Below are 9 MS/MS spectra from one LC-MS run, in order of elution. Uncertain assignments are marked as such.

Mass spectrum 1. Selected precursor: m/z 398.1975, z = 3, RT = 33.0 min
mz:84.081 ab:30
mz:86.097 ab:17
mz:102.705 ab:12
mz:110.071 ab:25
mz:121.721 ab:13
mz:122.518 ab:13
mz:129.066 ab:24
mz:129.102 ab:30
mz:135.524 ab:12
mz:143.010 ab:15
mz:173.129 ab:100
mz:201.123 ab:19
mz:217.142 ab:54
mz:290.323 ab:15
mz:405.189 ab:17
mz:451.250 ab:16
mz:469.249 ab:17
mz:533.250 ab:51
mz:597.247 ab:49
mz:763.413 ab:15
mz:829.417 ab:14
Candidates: no confident match
Observed mass: 1191.571 Da

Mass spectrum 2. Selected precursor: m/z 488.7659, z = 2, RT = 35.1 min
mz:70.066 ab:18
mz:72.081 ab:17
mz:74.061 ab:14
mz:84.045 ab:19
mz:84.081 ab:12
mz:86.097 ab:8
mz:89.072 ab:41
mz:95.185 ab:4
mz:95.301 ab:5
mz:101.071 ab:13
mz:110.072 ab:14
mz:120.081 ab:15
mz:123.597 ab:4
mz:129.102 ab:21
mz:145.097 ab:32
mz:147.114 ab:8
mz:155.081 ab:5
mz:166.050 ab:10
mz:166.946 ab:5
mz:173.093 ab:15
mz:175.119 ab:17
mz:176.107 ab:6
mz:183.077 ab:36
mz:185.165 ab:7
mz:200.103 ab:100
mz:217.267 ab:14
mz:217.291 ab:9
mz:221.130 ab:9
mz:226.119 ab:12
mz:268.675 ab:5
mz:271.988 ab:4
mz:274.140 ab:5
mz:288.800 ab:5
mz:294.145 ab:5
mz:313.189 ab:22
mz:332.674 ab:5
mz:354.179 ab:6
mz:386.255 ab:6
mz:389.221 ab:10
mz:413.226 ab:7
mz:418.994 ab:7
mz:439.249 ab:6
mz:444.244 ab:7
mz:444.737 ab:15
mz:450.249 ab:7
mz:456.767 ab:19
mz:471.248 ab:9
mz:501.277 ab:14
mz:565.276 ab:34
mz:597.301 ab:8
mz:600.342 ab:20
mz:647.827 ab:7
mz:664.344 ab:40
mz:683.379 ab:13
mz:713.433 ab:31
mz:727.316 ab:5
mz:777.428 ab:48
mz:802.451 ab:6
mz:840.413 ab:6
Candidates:
1. AQLVDM[+15.9949]KR 99%
Theoretical neutral mass: 975.5172 Da
Precursor mass error: +0.1 ppm
Observed mass: 975.517 Da
What each peak is: 200.103 [b2]; 777.428 [y6]; 664.344 [y5]; 183.077 [b2-NH3]; 565.276 [y4]; 713.433 [y6-CH4SO]; 313.189 [b3]; 600.342 [y5-CH4SO]; 456.767 [p-CH4SO 2+]; 84.045 [immonium Q-NH3]; 72.081 [immonium V]; 175.119 [y1]; 444.737 [y7-NH3 2+]; 501.277 [y4-CH4SO]; 101.071 [immonium Q]; 84.081 [immonium K-NH3]; 389.221 [y6 2+]; 86.097 [immonium L/I]; 444.244 [y7-H2O 2+]; 450.249 [y3]; 332.674 [y5 2+]

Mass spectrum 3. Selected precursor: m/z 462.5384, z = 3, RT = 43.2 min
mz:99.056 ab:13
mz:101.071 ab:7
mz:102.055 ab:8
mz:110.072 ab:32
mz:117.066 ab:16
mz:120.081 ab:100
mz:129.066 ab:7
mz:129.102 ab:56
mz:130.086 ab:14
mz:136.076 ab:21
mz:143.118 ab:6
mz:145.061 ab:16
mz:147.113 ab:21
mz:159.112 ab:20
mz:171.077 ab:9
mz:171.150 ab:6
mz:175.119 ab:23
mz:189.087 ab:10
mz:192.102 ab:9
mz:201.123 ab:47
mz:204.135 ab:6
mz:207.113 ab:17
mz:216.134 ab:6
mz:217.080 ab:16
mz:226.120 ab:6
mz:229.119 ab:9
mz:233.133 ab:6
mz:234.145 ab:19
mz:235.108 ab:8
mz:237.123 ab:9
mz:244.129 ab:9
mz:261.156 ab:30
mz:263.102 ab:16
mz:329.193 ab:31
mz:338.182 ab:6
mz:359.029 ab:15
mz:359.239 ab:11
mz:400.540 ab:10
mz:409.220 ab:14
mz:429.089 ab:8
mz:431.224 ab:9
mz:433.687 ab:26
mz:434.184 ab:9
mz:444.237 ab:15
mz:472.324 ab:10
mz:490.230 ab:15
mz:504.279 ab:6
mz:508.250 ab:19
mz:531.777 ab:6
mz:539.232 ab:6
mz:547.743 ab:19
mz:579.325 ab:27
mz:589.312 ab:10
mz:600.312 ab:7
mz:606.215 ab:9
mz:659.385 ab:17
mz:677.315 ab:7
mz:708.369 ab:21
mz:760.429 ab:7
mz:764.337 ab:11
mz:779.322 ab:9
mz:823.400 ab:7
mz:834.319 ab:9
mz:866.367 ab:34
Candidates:
1. GSFDISC[+57.0215]DKDNK 99%
Theoretical neutral mass: 1384.5929 Da
Precursor mass error: +0.3 ppm
Observed mass: 1384.593 Da
What each peak is: 120.081 [immonium F]; 129.102 [y1-H2O]; 866.367 [y7]; 261.156 [y2]; 433.687 [y7 2+]; 147.113 [y1]; 547.743 [y9 2+]; 117.066 [a2]; 145.061 [b2]; 490.230 [y8 2+]; 130.086 [y1-NH3]; 244.129 [y2-NH3]; 504.279 [y4]; 539.232 [y9-NH3 2+]
Probably co-isolated: TDEGIAYR, charge 2, m/z 462.72; its peaks: 175.119 [y1]; 217.080 [b2]; 338.182 [y2]; 409.220 [y3]; 579.325 [y5]; 708.369 [y6]; 823.400 [y7]

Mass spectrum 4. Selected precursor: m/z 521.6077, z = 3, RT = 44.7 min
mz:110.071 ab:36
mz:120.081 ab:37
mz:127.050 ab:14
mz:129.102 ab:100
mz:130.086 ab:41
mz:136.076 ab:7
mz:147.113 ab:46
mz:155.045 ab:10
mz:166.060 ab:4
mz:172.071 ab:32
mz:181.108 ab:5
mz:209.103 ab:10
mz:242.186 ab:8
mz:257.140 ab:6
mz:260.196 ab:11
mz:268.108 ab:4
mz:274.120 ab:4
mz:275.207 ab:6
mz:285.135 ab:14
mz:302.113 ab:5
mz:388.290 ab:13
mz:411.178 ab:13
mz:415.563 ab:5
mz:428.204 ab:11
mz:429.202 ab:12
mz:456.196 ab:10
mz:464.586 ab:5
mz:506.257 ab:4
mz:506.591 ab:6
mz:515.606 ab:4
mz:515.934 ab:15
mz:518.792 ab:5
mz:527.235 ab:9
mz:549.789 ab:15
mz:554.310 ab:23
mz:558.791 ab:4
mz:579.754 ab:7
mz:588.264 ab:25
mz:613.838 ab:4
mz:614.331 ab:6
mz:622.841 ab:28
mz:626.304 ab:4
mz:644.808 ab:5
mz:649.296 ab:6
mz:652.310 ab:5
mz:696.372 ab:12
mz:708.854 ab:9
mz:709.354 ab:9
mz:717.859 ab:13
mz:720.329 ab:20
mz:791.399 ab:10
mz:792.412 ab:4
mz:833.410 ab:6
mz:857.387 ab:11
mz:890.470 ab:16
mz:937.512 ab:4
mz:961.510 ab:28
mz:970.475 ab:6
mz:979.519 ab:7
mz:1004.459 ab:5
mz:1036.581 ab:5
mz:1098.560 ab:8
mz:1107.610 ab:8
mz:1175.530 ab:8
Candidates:
1. GNFHAVYRDDLKK 99%
Theoretical neutral mass: 1561.8001 Da
Precursor mass error: +0.7 ppm
Observed mass: 1561.801 Da
What each peak is: 129.102 [y1-H2O]; 147.113 [y1]; 130.086 [y1-NH3]; 120.081 [immonium F]; 110.071 [immonium H]; 172.071 [b2]; 622.841 [y10 2+]; 588.264 [b10 2+]; 554.310 [y9 2+]; 515.934 [p-NH3 3+]; 285.135 [int. FH]; 388.290 [y3]; 696.372 [y11 2+]; 428.204 [a4]; 209.103 [int. HA]; 456.196 [b4]; 155.045 [b2-NH3]; 709.354 [b12 2+ isotope]; 527.235 [b5]; 708.854 [b12 2+]; 242.186 [int. LK]; 1107.610 [y9]; 1175.530 [b10]; 579.754 [b10-NH3 2+]; 136.076 [immonium Y]; 257.140 [int. FH-CO]; 614.331 [y10-NH3 2+]; 275.207 [y2]; 1036.581 [y8]; 464.586 [y11 3+]; 415.563 [y10 3+]; 302.113 [b3-NH3]; 644.808 [b11 2+]; 518.792 [y8 2+]; 181.108 [int. HA-CO]; 515.606 [p-H2O 3+]; 613.838 [y10-H2O 2+]; 626.304 [b6]; 937.512 [y7]

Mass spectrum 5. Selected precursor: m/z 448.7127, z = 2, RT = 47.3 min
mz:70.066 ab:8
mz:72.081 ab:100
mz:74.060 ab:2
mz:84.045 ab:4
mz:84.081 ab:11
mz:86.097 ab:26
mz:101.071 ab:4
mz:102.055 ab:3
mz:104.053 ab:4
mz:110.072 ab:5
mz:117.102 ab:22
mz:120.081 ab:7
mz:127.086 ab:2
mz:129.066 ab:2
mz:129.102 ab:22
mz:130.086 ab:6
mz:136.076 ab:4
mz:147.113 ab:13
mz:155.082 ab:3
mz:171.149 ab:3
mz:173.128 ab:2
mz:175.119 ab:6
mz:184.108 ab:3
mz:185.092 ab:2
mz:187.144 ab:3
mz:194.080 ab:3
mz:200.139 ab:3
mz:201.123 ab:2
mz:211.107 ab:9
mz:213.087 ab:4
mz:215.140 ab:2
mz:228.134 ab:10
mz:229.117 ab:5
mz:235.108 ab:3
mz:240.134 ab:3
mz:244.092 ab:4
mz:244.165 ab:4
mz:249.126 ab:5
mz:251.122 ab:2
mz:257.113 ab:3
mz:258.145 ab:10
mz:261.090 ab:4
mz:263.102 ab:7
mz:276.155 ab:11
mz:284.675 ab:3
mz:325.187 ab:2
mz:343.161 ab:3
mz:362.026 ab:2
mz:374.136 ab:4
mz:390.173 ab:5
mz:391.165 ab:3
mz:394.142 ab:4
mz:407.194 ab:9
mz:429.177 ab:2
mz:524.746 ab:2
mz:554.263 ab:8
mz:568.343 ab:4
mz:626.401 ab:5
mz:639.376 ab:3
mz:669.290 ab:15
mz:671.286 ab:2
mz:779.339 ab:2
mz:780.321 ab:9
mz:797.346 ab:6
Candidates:
1. VQDFMEK 99%
Theoretical neutral mass: 895.4110 Da
Precursor mass error: -0.1 ppm
Observed mass: 895.411 Da
What each peak is: 72.081 [immonium V]; 129.102 [y1-H2O]; 669.290 [y5]; 147.113 [y1]; 276.155 [y2]; 84.081 [immonium K-NH3]; 258.145 [y2-H2O]; 228.134 [b2]; 211.107 [b2-NH3]; 780.321 [y6-NH3]; 407.194 [y3]; 554.263 [y4]; 120.081 [immonium F]; 263.102 [int. DF]; 797.346 [y6]; 130.086 [y1-NH3]; 390.173 [y3-NH3]; 84.045 [immonium E-H2O]; 104.053 [immonium M]; 394.142 [int. DFM]; 261.090 [int. ME]; 101.071 [immonium Q]; 244.092 [int. QD]; 102.055 [immonium E]; 235.108 [int. DF-CO]; 200.139 [a2]; 343.161 [b3]; 779.339 [y6-H2O]

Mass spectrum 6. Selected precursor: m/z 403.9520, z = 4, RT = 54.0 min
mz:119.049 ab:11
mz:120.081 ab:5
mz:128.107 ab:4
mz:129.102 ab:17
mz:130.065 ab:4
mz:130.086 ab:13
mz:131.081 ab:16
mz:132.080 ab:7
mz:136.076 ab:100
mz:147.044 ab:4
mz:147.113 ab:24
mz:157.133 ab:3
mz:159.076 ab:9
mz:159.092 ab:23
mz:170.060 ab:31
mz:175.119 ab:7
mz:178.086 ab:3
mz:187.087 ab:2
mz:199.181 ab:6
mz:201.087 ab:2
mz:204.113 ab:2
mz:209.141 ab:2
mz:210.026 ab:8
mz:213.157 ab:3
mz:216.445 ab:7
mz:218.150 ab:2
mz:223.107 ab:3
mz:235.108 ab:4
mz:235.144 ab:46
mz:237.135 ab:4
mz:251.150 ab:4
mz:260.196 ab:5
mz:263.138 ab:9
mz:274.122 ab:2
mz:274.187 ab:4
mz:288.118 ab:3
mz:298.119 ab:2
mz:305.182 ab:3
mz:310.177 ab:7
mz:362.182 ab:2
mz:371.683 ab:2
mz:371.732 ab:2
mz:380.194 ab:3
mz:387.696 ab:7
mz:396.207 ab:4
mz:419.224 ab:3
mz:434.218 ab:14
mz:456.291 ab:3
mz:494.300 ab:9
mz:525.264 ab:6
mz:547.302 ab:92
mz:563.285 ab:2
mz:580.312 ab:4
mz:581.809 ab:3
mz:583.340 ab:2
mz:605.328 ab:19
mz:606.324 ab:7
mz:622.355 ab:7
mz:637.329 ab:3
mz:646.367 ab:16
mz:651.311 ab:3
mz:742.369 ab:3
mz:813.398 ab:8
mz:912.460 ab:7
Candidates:
1. YSAELHVAHWNSAK 99%
Theoretical neutral mass: 1611.7794 Da
Precursor mass error: -0.3 ppm
Observed mass: 1611.779 Da
What each peak is: 136.076 [immonium Y]; 147.113 [y1]; 159.092 [immonium W]; 129.102 [y1-H2O]; 130.086 [y1-NH3]; 813.398 [y7]; 912.460 [y8]; 525.264 [y9 2+]; 742.369 [y6]; 419.224 [y4]; 581.809 [y10 2+]; 380.194 [int. ELH]; 288.118 [int. SAE]; 637.329 [y11-H2O 2+]; 305.182 [y3]; 223.107 [a2]; 371.683 [y6 2+]; 362.182 [int. ELH-H2O]; 218.150 [y2]

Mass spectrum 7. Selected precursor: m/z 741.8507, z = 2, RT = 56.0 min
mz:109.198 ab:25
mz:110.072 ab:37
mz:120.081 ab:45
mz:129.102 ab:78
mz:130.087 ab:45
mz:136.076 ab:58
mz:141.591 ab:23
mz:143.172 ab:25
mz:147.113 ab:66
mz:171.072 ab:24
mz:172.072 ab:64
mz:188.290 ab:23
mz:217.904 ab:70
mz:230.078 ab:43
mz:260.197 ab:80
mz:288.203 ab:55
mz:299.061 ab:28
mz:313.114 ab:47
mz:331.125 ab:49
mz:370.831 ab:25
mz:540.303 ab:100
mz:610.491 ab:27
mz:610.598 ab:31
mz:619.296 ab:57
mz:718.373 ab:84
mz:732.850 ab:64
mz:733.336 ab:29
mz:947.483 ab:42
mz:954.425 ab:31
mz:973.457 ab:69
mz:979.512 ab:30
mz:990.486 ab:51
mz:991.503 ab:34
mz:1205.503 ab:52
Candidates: unidentified
Observed mass: 1481.687 Da

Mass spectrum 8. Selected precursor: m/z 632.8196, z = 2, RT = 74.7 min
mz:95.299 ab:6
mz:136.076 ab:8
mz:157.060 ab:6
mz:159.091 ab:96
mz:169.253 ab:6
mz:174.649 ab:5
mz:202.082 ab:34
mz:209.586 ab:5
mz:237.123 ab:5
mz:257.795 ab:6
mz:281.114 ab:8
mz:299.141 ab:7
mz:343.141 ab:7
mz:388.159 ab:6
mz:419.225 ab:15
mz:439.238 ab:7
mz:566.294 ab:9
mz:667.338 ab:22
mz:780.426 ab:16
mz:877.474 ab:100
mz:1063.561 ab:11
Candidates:
1. GSGPRSSM[+15.9949]KVDK 60%
2. NC[+57.0215]IPLDTYLR 10%
More than one peptide fits the precursor and some of the fragments.
Observed mass: 1263.625 Da
What each peak is, assuming the first: 202.082 [b3]; 1063.561 [y9]; 299.141 [b4]

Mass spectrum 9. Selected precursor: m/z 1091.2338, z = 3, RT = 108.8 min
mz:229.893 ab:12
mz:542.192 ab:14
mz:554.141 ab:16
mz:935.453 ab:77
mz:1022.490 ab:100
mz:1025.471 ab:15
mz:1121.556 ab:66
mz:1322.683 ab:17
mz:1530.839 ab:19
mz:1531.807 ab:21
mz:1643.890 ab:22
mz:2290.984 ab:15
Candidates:
1. LRPLSYPQTDVFLIC[+57.0215]FSLVSPASYENVR 60%
Observed mass: 3270.680 Da
What each peak is: 1022.490 [y9]; 935.453 [y8]; 1121.556 [y10]; 1643.890 [b14]; 1530.839 [b13]

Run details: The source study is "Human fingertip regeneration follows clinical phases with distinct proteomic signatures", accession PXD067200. The sample comes from Homo sapiens. Wound fluid proteins separated by gel; gel regions excised, reduced, alkylated, in-gel trypsin digested; retention time peptide standards spiked; nano-LC with trap column, 90 min gradient; Q Exactive HF data-dependent acquisition, label-free. Recorded for this sample: material: wound fluid; clinical group: fingertip amputation wound; treatment: silicone finger cap. Proteolysis: trypsin. Instrument of acquisition: Q Exactive HF.